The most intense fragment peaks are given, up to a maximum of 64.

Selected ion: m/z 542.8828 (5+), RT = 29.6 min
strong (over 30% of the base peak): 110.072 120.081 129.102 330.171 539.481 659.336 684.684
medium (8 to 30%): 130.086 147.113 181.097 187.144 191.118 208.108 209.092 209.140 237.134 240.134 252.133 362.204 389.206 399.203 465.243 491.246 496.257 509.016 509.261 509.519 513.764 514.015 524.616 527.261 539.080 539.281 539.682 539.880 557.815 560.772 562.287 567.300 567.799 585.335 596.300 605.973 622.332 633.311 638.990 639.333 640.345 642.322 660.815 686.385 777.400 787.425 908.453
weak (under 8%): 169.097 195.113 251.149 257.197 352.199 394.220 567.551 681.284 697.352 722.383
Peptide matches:
1. QPAFTIHVDEAEKEAQKKPAESQK as its M+1 isotope | 90%
Modified residues: none | Elemental formula: C118H189N33O40 | Theoretical neutral mass: 2708.3770 Da | Intensity explained: 74% | Cleavages seen: 14 of 23 | From protein: Cyclin-A2 (CCNA2, P20248) | Protein positions: 96-119 | Organism: Homo sapiens | Neutral mass: 2709.378 Da (M+1 peak)
Peak identities:
659.336  y6
129.102  y1-H2O
120.081  imm(F)
330.171  y6(2+)
110.072  imm(H)
684.684  y18(3+)
539.481  parent-NH3(5+) M+1
209.092  b2-NH3
539.281  parent-NH3(5+)
640.345  b6-H2O
539.682  parent-NH3(5+) M+2
389.206  b7-H2O(2+)
622.332  y11(2+)
539.080  parent-H2O(5+)
496.257  b9-H2O(2+)
362.204  y3
596.300  b11-H2O(2+)
208.108  b2-H2O
562.287  y5
560.772  b10-H2O(2+)
557.815  y10(2+)
908.453  y16(2+)
209.140  internal HV-CO
777.400  b7-H2O
527.261  b5-H2O
237.134  internal HV
130.086  y1-NH3
787.425  y7
465.243  internal IHVD
147.113  y1
686.385  y12(2+)
638.990  y17(3+)
491.246  y4
605.973  y16(3+)
539.880  parent-NH3(5+) M+3
524.616  y14(3+)
660.815  b12-H2O(2+)
722.383  y19(3+)
251.149  internal IH
352.199  internal TIH
257.197  internal KK
169.097  internal PA
394.220  y7(2+)

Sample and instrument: Sample source (organism): Homo sapiens. Digestion protease: trypsin. Fragmentation used: HCD.